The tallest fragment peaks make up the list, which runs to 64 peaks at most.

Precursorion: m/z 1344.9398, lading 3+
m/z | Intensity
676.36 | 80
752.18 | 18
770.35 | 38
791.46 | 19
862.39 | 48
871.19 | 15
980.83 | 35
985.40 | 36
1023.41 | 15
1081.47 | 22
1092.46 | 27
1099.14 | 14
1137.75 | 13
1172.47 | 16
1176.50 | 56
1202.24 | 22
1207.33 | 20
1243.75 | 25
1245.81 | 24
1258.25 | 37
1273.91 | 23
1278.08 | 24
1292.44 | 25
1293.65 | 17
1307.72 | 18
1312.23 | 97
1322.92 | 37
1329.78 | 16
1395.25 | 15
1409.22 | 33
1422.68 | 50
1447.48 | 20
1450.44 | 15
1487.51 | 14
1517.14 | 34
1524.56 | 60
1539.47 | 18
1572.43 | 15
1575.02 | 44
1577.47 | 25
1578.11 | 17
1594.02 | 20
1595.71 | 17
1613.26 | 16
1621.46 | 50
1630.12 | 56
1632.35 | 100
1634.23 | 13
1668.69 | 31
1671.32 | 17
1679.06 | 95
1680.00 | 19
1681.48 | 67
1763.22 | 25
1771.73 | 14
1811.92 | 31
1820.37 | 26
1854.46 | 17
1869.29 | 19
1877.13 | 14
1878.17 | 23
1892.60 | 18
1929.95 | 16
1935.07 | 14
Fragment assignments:
676.36: y6
791.46: y7
862.39: y8
1092.46: y10
1422.68: y25++
1524.56: y27++
1575.02: y28++
1632.35: y29++
1278.08: y35+++
770.35: b8
985.40: b10
1621.46: b30++
1878.17: b35++
1172.47: b12-NH3
1099.14: b21-H3PO4++
1630.12: b31-H3PO4++
1811.92: b34-H2O++
1869.29: b35-H2O++
1935.07: b36-H2O++
1176.50: y21++ or b22++
1679.06: b31++ or b32-H3PO4++
1771.73: b33++ or b34-H3PO4++
1312.23: precursor-H3PO4+++
Proposed sequence: NSGPVSEVNTGFS(+79.97)PEVKEELNGSFLNQTEADPSVDMK, 85%
Calculated monoisotopic mass: 4031.7984 Da
Mass error: -0.2 ppm
Share of listed intensity explained: 53%
Backbone bonds with an ion: 10 of 36
Organism: Mus musculus
Precursor neutral mass: 4031.798 Da

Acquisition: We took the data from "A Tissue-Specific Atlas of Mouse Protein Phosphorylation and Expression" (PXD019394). The material is from Mus musculus. Conditions of this sample: run type: fraction series; material: testis; extract: phosphopeptides, SCX-IMAC enrichment; fraction: 5. For digestion, trypsin was used. MS instrument: LTQ Orbitrap | fragmentation: CID. Fragment masses are of low resolution, good to about 0.5 m/z.